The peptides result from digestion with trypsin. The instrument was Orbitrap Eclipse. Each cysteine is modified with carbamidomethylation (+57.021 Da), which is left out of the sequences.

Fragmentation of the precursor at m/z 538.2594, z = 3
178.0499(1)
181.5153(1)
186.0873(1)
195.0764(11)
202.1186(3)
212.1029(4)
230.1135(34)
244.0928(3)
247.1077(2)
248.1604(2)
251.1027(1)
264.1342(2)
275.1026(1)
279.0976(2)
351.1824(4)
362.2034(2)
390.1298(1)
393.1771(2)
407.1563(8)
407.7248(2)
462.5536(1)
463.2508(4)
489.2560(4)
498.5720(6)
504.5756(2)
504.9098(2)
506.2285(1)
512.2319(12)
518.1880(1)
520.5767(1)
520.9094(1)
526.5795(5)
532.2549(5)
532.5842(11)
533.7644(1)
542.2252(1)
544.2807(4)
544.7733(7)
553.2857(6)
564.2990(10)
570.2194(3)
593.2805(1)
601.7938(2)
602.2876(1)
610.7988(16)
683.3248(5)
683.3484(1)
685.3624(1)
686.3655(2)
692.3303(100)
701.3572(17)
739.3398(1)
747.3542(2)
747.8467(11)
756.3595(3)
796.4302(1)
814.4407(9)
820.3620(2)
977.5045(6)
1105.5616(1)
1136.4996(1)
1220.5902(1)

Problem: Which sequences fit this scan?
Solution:
1. TQYDQYLHTTNTK (prob. 0.99)

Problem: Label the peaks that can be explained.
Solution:
- a2, 202.12
- b2-H2O, 212.10
- b2, 230.11
- internal DQ, 244.09
- y2, 248.16
- internal YD-CO, 251.10
- internal YD, 279.10
- y6++, 351.18
- y3, 362.20
- b3, 393.18
- internal QYD, 407.16
- y7++, 407.72
- y4, 463.25
- y8++, 489.26
- y12+++, 504.58
- y12+++ iso1, 504.91
- prec-H2O+++, 532.25
- prec-NH3+++, 532.58
- y9-H2O++, 544.28
- y9-NH3++, 544.77
- y9++, 553.29
- y5, 564.30
- internal YDQY, 570.22
- y10-H2O++, 601.79
- y10-NH3++, 602.29
- y10++, 610.80
- y11-H2O++, 683.32
- y6-H2O, 683.35
- y11++, 692.33
- y6, 701.36
- y12-H2O++, 747.35
- y12-NH3++, 747.85
- y12++, 756.36
- y7-H2O, 796.43
- y7, 814.44
- y8, 977.50
- y9, 1105.56
- y10, 1220.59